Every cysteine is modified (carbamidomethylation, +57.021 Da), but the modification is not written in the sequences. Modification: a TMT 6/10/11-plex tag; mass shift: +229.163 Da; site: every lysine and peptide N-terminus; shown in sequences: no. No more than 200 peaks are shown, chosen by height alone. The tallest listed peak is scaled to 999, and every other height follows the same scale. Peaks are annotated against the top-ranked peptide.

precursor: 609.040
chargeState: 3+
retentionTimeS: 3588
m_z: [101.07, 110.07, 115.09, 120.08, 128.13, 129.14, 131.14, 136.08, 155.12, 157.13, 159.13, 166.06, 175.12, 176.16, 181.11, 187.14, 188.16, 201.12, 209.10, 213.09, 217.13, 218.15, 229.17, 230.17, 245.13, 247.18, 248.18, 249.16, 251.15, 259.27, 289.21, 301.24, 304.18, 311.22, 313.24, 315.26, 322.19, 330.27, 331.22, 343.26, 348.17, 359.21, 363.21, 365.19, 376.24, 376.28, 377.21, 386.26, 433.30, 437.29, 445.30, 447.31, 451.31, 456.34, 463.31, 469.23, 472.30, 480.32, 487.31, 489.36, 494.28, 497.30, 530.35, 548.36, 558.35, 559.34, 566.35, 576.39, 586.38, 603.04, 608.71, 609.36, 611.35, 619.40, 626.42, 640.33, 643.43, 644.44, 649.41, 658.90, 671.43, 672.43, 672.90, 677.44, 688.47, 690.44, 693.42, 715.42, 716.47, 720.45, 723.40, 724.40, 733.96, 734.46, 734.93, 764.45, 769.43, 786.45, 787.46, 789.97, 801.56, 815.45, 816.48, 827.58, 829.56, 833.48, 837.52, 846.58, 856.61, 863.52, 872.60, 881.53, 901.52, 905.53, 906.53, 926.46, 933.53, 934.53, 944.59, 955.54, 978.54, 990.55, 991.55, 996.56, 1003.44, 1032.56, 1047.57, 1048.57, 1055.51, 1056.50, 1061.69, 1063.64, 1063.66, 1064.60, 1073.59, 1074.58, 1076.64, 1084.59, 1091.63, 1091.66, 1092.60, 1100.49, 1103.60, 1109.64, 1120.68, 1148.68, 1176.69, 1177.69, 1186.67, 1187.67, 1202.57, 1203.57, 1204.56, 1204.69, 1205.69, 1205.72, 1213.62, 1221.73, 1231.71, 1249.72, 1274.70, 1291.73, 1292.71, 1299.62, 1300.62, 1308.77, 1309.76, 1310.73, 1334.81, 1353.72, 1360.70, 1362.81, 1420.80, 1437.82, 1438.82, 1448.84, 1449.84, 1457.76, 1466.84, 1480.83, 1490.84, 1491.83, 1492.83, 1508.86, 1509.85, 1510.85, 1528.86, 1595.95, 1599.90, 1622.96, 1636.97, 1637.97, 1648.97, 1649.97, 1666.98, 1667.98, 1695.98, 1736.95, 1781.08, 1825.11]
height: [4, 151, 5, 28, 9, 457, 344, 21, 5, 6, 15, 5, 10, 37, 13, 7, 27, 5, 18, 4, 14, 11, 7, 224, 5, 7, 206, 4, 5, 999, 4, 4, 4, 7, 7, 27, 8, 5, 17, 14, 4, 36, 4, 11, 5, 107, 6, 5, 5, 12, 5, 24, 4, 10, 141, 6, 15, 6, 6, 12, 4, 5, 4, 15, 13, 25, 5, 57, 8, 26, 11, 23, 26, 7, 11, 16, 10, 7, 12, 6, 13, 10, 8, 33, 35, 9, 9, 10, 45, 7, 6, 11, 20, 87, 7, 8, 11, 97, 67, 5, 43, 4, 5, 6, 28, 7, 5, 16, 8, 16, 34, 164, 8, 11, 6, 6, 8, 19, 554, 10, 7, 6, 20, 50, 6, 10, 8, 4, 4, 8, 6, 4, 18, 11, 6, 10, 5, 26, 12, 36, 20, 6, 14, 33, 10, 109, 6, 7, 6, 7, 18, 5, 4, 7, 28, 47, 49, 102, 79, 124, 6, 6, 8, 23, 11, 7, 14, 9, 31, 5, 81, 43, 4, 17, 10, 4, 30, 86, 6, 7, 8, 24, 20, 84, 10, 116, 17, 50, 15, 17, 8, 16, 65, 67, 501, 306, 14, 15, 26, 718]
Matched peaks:
- 376.28: y1
- 463.31: y2
- 576.39: y3
- 677.44: y4
- 734.46: y5
- 881.53: y6
- 996.56: y7
- 1109.64: y8
- 733.96: y9++
- 359.21: b1
- 716.47: b2
- 829.56: b3
- 944.59: b4
- 1091.66: b5
- 1148.68: b6
- 1249.72: b7
- 1362.81: b8
- 1449.84: b9
- 445.30: y2-H2O
- 863.52: y6-H2O
- 1091.63: y8-H2O
- 1231.71: b7-H2O
- 672.90: b8-H2O++
- 331.22: a1
- 688.47: a2
- 801.56: a3
- 1063.66: a5
- 1120.68: a6
- 1221.73: a7
- 1334.81: a8
- 603.04: prec-H2O+++
- 1825.11: prec
- 586.38: internal KLD
- 120.08: imm F
- 230.17: whole tag
- 128.13: reporter ion
- 129.14: reporter ion
- 131.14: reporter ion
Assignment: EKLDFGTISK 99%
Mods: only the fixed ones
Molecular formula: C75[13C]12H144N15[15N]3O23
Share of listed intensity explained: 46%

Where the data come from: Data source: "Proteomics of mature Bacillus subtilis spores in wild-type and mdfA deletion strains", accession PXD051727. The biological source of the sample is Bacillus subtilis PY79. The sample: strain: PY79; material: mature spores; extract: high pH reversed-phase peptide fraction; fraction: 6. Digestion enzyme: trypsin. Instrument | Orbitrap Fusion.